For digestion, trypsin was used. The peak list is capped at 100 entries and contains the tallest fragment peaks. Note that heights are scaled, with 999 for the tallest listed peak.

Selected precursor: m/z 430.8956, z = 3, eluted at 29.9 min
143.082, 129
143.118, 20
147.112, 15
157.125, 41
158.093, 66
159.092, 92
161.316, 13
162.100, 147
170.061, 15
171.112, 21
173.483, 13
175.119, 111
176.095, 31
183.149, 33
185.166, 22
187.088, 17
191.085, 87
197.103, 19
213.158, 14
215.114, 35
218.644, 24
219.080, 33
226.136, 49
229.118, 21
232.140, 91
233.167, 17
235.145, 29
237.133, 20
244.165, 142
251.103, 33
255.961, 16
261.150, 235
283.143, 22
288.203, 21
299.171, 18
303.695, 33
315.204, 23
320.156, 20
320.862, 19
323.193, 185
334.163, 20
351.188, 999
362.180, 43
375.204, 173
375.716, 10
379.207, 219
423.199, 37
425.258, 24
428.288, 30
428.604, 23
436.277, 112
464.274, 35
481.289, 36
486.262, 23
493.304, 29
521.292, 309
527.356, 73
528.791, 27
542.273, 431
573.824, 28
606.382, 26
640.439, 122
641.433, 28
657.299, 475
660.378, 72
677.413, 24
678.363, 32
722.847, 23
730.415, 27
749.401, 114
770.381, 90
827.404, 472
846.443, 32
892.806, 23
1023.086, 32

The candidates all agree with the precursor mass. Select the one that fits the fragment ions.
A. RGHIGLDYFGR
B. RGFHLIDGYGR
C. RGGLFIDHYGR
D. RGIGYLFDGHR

Answer: A

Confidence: 99%
Assigned peaks: int. IG-CO at 143.118 | y1-NH3 at 158.093 | int. IG at 171.112 | y1 at 175.119 | b3^2 at 176.095 | b2-NH3 at 197.103 | y2-NH3 at 215.114 | int. LD at 229.118 | y2 at 232.140 | b5^2 at 261.150 | a3 at 323.193 | b3-NH3 at 334.163 | b3 at 351.188 | y3-NH3 at 362.180 | b7^2 at 375.204 | y3 at 379.207 | a4 at 436.277 | b4 at 464.274 | b5 at 521.292 | y4 at 542.273 | y5 at 657.299 | b7 at 749.401 | y6 at 770.381 | y7 at 827.404